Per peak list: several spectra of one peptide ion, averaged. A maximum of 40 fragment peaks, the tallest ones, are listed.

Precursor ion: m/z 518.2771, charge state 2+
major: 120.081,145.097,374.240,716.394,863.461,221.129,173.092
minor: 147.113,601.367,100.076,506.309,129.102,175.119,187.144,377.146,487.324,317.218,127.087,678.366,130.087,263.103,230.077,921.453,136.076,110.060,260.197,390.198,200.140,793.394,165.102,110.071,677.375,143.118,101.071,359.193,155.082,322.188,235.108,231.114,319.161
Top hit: ATFDNIGGLK 99%
PTMs: none
Formula: C46H74N12O15
Calculated mass: 1034.5397 Da
Organism: Escherichia coli
Order not shown by the fragments: A1-T2
Fragment annotation:
- 120.081: Imm-F
- 129.102: y(1)-H2O
- 130.087: y(1)-NH3
- 145.097: a(2)
- 147.113: y(1)
- 155.082: b(2)-H2O
- 173.092: b(2)
- 230.077: int. DN
- 235.108: int. FD-CO
- 260.197: y(2)
- 263.103: int. FD
- 317.218: y(3)
- 374.240: y(4)
- 377.146: int. FDN
- 487.324: y(5)
- 601.367: y(6)
- 716.394: y(7)
- 863.461: y(8)

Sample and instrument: Species of origin: Escherichia coli. Fragmentation was done with HCD.